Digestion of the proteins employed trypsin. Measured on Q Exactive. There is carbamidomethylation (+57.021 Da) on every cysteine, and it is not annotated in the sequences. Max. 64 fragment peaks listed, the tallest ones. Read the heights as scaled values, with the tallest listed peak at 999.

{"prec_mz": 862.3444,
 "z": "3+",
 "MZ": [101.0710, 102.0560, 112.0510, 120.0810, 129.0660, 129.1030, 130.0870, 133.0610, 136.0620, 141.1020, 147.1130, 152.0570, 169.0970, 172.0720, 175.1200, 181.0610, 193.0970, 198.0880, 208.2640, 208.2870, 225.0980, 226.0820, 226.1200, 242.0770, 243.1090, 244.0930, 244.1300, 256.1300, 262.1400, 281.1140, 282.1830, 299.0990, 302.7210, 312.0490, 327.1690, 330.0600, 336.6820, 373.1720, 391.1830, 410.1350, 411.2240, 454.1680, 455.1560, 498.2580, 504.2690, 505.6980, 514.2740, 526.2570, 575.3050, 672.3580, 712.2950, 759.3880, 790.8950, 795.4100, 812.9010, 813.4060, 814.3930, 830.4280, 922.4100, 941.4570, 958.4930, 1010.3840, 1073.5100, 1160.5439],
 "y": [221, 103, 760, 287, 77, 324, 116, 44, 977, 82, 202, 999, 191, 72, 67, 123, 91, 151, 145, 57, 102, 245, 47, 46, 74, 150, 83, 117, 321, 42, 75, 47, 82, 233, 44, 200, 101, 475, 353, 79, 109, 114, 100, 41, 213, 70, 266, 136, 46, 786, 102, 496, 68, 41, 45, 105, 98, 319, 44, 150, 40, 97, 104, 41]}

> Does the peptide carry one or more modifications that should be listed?
Yes, as follows: phosphorylation on S9.

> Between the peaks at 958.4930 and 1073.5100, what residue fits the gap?
The spacing comes out at 115.0170. That corresponds to aspartate (D), residue mass 115.0269.

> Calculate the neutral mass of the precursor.
The neutral mass is 2584.011 Da, from (m/z − 1.00728) × 3.

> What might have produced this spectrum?
- QNGGDKEGS(ph)GDENGSDQASPAIEDK (90%)
- QNGGDKEGSGDENGS(ph)DQASPAIEDK (5%)
The fragments leave the site open.

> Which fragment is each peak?
ion	m/z
y1	147.11
y2	262.14
y3	391.18
y4	504.27
y5	575.31
y6	672.36
y6++	336.68
y7	759.39
y8	830.43
y9	958.49
y10	1073.51
y11	1160.54
b2	243.11
y1-H2O	129.10
y1-NH3	130.09
y2-H2O	244.13
y3-H2O	373.17
y8-NH3	813.41
y9-NH3	941.46
b2-H2O	225.10
b2-NH3	226.08
b5-H2O	454.17
b5-NH3	455.16
b7-NH3	712.30
a1	101.07
internal PA-CO	141.10
internal PA	169.10
internal NG	172.07
internal EN	244.09
internal ASP	256.13
internal PAI	282.18
internal ASPA	327.17
internal PAIE	411.22
imm. E	102.06

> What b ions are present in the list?
b2.

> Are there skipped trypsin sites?
Yes: after K6 (1 in all).